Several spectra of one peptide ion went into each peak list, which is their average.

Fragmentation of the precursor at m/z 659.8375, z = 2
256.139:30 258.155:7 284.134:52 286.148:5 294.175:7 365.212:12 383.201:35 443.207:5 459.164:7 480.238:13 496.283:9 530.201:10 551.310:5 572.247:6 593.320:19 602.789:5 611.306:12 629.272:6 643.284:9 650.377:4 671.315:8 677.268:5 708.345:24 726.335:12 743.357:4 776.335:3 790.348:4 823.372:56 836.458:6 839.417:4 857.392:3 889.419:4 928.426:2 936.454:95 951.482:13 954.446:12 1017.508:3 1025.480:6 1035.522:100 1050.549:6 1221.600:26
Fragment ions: 294.175 -> y2 +FK | 365.212 -> y3 +A | 480.238 -> y4 +D | 593.320 -> y5 +L | 708.345 -> y6 +D | 823.372 -> y7 +D | 936.454 -> y8 +I | 1035.522 -> y9 +V | 1221.600 -> y10 +W | 284.134 -> b2 +PW | 383.201 -> b3 +V | 496.283 -> b4 +I | 611.306 -> b5 +D | 726.335 -> b6 +D | 839.417 -> b7 +L | 954.446 -> b8 +D | 1025.480 -> b9 +A | 1017.508 -> y9-H2O | 602.789 -> y10-NH3++ | 256.139 -> a2 | 258.155 -> int WV-CO | 286.148 -> int WV | 443.207 -> int VIDD | 459.164 -> int DDLD
Putative IDs: {"PWVIDDLDAFK": "99%"}
Modifications: none
Calculated mass: 1317.6605 Da
Bond coverage: 9 of 10
Order taken from the database: F10-K11

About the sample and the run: The specimen is from Zea mays. Fragmentation technique: CID.